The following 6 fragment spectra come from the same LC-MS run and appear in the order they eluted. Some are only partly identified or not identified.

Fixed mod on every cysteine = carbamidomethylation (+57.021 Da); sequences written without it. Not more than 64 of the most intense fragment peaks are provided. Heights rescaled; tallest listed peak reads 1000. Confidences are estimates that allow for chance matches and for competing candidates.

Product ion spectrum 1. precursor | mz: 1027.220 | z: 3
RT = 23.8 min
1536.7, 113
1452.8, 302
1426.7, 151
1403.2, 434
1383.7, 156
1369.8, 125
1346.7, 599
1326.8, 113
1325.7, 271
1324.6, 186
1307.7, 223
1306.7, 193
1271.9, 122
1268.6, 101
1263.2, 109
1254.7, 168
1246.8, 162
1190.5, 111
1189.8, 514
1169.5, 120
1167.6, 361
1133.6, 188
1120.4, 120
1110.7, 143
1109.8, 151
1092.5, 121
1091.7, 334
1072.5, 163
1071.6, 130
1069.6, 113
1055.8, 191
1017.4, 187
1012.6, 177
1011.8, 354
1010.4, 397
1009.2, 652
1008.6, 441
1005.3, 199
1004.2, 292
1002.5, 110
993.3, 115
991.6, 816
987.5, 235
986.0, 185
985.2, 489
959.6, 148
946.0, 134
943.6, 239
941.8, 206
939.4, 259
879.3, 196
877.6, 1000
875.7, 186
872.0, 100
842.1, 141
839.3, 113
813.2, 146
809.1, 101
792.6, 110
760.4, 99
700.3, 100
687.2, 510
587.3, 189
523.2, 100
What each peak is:
ion	m/z
y(5)	587.3
y(6)	700.3
y(16)^2+	877.6
y(17)^2+	941.8
y(18)^2+	985.2
b(20)^2+	1011.8
y(9)	1055.8
b(11) or y(10)-NH3	1109.8
b(23)^2+	1189.8
y(11)	1254.7
b(13)-H2O	1306.7
b(13)-NH3	1307.7
b(13)	1324.6
b(26)^2+	1346.7
y(12)	1383.7
b(27)^2+	1403.2
b(15)	1536.7
Peptide matches:
1. ALGVDVDNLIVSQPDTGEQALEILEALVR isolated at M+2 (prob. 45%)
2. ALGVDVDN[Deamidated]LIVSQPDTGEQALEILEALVR isolated at M+1 (prob. 25%)
3. ALGVDVDNLIVSQ[Deamidated]PDTGEQALEILEALVR isolated at M+1 (prob. 10%)
Organism: Eubacterium limosum

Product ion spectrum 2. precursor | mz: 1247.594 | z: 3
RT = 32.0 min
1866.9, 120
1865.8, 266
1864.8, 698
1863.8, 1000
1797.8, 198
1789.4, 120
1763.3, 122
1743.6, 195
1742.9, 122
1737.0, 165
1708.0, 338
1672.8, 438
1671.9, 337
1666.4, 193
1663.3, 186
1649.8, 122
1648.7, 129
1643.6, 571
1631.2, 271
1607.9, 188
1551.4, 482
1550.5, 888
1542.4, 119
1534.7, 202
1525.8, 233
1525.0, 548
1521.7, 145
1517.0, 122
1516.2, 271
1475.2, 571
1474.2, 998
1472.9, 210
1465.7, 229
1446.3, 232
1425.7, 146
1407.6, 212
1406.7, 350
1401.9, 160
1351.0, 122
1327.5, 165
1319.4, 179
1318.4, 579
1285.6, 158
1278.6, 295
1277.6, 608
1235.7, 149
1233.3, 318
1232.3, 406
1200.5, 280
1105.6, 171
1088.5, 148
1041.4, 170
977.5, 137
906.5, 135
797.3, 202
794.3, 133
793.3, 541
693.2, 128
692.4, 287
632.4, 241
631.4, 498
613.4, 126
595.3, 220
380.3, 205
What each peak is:
ion	m/z
y(5)	595.3
a(8)	613.4
y(6)	692.4
y(6) iso1	693.2
y(7)	793.3
y(7) iso1	794.3
b(10)	797.3
y(8)	906.5
y(9)	977.5
b(12)	1041.4
y(10)-NH3	1088.5
y(10)	1105.6
b(24)^2+	1232.3
y(12)	1277.6
y(12) iso1	1278.6
y(23)^2+	1285.6
b(26)^2+	1318.4
b(15) or y(25)^2+	1406.7
b(29)^2+	1474.2
y(27)^2+	1521.7
b(30)^2+	1525.0
y(14)-H2O	1534.7
y(28)^2+	1550.5
y(29)^2+	1607.9
b(32)^2+	1631.2
y(30)^2+	1643.6
b(17) or y(15)-NH3	1648.7
b(33)^2+	1666.4
y(31)^2+	1671.9
y(33)^2+	1742.9
b(35)^2+	1797.8
y(17)	1865.8
y(17) iso1	1866.9
Peptide matches:
1. AAIAAGADGVMIEVHNKPEEALCDGDQAITPDAFDK isolated at M+1 (prob. 95%)

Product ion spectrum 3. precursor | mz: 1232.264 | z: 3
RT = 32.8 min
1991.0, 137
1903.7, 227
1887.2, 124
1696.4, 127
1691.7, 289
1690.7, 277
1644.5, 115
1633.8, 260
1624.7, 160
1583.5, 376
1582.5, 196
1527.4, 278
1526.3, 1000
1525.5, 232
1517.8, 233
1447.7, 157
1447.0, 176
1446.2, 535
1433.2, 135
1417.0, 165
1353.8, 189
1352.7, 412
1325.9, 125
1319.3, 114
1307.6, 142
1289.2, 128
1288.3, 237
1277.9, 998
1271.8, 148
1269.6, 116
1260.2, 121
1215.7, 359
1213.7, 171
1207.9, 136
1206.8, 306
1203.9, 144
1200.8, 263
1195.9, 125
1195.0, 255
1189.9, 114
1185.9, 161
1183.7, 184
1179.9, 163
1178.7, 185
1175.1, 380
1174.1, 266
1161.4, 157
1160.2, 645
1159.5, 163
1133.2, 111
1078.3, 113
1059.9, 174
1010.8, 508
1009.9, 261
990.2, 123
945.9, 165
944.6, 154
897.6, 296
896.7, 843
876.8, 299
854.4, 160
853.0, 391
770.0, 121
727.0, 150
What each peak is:
ion	m/z
y(16)^2+	853.0
y(8)	944.6
y(18)^2+	945.9
y(20)^2+	1009.9
y(21)^2+	1059.9
y(23)^2+ or b(12)-NH3	1159.5
y(26)^2+	1288.3
y(11)	1307.6
y(27)^2+	1352.7
y(28)^2+	1417.0
y(30)^2+	1525.5
y(31)^2+	1582.5
y(33)^2+	1690.7
b(35)^2+	1696.4
Peptide matches:
1. AGSVDTLCGEEGSISIVGAVSPAGGDFSEPVTENTKR isolated at M+1 (prob. 90%)
Organism: Eubacterium limosum

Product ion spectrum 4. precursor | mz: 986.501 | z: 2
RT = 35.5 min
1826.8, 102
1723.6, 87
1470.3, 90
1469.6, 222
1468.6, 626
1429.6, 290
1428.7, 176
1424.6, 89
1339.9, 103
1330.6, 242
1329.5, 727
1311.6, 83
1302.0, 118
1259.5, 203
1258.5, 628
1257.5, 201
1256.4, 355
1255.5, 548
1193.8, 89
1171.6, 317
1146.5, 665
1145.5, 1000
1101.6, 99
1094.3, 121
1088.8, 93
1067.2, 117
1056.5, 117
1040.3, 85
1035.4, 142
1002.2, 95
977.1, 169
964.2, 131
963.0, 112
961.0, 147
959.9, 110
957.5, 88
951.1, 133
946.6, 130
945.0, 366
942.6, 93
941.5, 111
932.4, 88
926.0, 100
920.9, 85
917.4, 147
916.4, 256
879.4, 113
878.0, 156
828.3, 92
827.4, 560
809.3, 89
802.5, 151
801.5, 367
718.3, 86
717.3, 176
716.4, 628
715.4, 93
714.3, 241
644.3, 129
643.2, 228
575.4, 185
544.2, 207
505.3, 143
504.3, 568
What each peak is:
ion	m/z
y(4)	504.3
y(4) iso1	505.3
b(5)	544.2
y(5)	575.4
b(6)	643.2
b(7)	714.3
b(7) iso1	715.4
y(7)	801.5
y(7) iso1	802.5
b(8)-H2O	809.3
b(8)	827.4
b(8) iso1	828.3
y(8)	916.4
y(8) iso1	917.4
b(9)	941.5
b(10)	1056.5
y(10)	1145.5
y(10) iso1	1146.5
b(11)	1171.6
y(11)	1258.5
y(11) iso1	1259.5
y(12)	1329.5
y(12) iso1	1330.6
y(13)	1428.7
b(14)	1468.6
b(14) iso1	1469.6
Peptide matches:
1. DSDIIVAINN[Deamidated]DPEAPIFK (prob. 50%)
2. DSDIIVAIN[Deamidated]NDPEAPIFK (prob. 45%)
Organism: Eubacterium limosum

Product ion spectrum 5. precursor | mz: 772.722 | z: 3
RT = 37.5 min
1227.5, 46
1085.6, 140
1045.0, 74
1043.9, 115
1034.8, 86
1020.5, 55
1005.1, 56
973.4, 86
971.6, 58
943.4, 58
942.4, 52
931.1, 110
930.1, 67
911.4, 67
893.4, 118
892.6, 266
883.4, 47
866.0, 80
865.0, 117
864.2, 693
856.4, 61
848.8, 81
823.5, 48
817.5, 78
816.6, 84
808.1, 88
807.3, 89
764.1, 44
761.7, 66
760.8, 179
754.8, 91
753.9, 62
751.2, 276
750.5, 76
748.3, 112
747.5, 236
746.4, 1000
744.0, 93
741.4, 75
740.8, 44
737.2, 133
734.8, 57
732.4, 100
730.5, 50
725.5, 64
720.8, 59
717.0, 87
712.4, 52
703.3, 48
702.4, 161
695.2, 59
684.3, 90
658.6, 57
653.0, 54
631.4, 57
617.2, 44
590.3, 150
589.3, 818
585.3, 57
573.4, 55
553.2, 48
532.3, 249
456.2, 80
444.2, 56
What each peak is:
ion	m/z
b(4)	456.2
y(6)	532.3
b(5)	585.3
y(7)	589.3
y(7) iso1	590.3
b(6)	684.3
y(8)	702.4
y(8) iso1	703.3
b(13)^2+	751.2
b(14)^2+ or y(16)-H2O^2+	807.3
y(16)^2+	816.6
b(15)^2+	864.2
b(16)^2+	892.6
b(8)	942.4
y(20)^2+	1043.9
b(11)	1227.5
Peptide matches:
1. DINLEVEEGEVICIIGPSGSGK isolated at M+1 (prob. 90%)

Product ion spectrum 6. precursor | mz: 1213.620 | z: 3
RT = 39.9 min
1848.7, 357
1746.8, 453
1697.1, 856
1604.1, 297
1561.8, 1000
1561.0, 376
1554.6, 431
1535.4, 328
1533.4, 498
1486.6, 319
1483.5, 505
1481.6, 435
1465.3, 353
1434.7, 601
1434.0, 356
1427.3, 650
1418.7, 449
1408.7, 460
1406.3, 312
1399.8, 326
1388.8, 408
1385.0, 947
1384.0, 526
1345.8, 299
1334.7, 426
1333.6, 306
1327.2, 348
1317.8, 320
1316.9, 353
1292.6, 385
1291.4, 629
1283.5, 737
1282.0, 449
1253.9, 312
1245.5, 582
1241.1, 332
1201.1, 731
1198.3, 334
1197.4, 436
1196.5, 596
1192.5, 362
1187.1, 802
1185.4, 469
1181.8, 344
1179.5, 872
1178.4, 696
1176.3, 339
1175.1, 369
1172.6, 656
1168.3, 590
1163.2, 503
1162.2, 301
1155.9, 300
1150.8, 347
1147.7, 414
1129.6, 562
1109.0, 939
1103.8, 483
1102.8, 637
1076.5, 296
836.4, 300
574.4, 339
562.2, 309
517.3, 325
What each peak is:
ion	m/z
y(5)	517.3
y(6)	574.4
y(22)^2+	1102.8
y(24)^2+	1196.5
b(13)	1245.5
y(14)-NH3	1345.8
y(28)^2+	1384.0
b(32)^2+	1561.0
Peptide matches:
1. ENTSTPAAVGFGISTPEQAESISAYADGVIVGSAIVK isolated at M+2 (prob. 55%)

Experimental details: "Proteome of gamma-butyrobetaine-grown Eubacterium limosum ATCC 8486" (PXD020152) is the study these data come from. Origin (species): Eubacterium limosum. Conditions of this sample: strain: ATCC 8486; genome: CP019962.1; material: cells; treatment: gamma-butyrobetaine as growth substrate; dose: 50 mM; medium: defined anaerobic low salt medium. Cleaved with trypsin. The experiment used Orbitrap Fusion as its mass spectrometer. Expect fragment mass errors of up to 0.5 m/z.